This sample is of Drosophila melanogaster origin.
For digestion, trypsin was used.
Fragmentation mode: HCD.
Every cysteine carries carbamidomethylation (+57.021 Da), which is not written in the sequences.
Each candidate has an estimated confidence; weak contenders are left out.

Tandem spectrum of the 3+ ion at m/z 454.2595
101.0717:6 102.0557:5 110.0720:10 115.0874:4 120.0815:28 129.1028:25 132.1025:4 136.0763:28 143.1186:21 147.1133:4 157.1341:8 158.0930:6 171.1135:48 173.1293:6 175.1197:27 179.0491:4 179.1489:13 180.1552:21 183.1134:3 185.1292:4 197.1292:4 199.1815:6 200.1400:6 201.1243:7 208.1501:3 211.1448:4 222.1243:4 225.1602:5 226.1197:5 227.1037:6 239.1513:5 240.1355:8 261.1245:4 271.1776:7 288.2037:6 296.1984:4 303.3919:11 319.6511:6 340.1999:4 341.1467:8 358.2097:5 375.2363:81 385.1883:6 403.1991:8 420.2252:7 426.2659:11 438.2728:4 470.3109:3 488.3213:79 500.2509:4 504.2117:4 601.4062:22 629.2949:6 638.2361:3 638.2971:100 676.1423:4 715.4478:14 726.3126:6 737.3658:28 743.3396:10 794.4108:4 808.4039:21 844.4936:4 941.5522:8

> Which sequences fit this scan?
QKYPENLLSLR
Estimated probability: 0.99

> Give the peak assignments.
a1 101.0717, Imm-E 102.0557, Imm-Y 136.0763, y1-NH3 158.0930, internal-LS-CO 173.1293, y1 175.1197, internal-LS-H2O 183.1134, internal-LS 201.1243, internal-PE 227.1037, b2-H2O 239.1513, b2-NH3 240.1355, internal-YP 261.1245, y2-NH3 271.1776, y2 288.2037, internal-PEN 341.1467, y3-NH3 358.2097, y3 375.2363, b3-NH3 403.1991, b3 420.2252, y4-H2O 470.3109, y4 488.3213, b4-NH3 500.2509, internal-YPEN 504.2117, y5 601.4062, b5-NH3 629.2949, y6 715.4478, b6-NH3 743.3396, y7 844.4936, y8 941.5522

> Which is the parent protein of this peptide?
Troponin C-akin-1 protein (Tina-1, Q9W0Y1), residues 122 to 132.

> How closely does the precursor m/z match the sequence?
With a calculated m/z of 454.2576, the error comes to +4.1 ppm.

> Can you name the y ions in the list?
y1, y2, y3, y4, y5, y6, y7 and y8.

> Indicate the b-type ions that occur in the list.
b3.